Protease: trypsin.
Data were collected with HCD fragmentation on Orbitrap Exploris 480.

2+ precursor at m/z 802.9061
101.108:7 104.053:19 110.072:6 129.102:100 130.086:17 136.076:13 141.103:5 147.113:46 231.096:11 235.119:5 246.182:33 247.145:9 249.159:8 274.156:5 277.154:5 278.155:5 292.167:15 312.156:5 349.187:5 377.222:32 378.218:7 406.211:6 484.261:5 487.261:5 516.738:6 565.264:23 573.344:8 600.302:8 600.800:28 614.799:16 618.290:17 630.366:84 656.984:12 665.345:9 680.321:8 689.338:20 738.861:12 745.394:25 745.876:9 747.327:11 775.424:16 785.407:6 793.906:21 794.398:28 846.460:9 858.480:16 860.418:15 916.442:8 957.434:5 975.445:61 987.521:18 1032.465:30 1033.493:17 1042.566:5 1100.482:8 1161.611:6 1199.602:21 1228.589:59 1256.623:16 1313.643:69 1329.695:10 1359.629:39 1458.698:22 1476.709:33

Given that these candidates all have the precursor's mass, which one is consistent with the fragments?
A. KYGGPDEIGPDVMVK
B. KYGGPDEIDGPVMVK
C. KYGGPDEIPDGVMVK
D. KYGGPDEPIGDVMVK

B, namely KYGGPDEIDGPVMVK. In terms of matched b and y ions, the counts are 24 for A, 29 for B, 24 for C and 22 for D.

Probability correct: 0.99
What each peak is: [(101.108, "a1"), (104.053, "immonium M"), (129.102, "y1-H2O"), (130.086, "y1-NH3"), (136.076, "immonium Y"), (147.113, "y1"), (246.182, "y2"), (274.156, "b2-H2O"), (292.167, "b2"), (349.187, "b3"), (377.222, "y3"), (378.218, "a4"), (406.211, "b4"), (516.738, "b10(2+)"), (565.264, "b11(2+)"), (573.344, "y5"), (600.302, "y11(2+)"), (614.799, "b12(2+)"), (618.290, "b6"), (630.366, "y6"), (680.321, "b13(2+)"), (738.861, "y14(2+)"), (745.394, "y7"), (747.327, "b7"), (793.906, "prec-H2O(2+)"), (794.398, "prec-NH3(2+)"), (858.480, "y8"), (860.418, "b8"), (957.434, "b9-H2O"), (975.445, "b9"), (987.521, "y9"), (1032.465, "b10"), (1199.602, "y11"), (1228.589, "b12"), (1256.623, "y12"), (1313.643, "y13"), (1359.629, "b13"), (1458.698, "b14"), (1476.709, "y14")]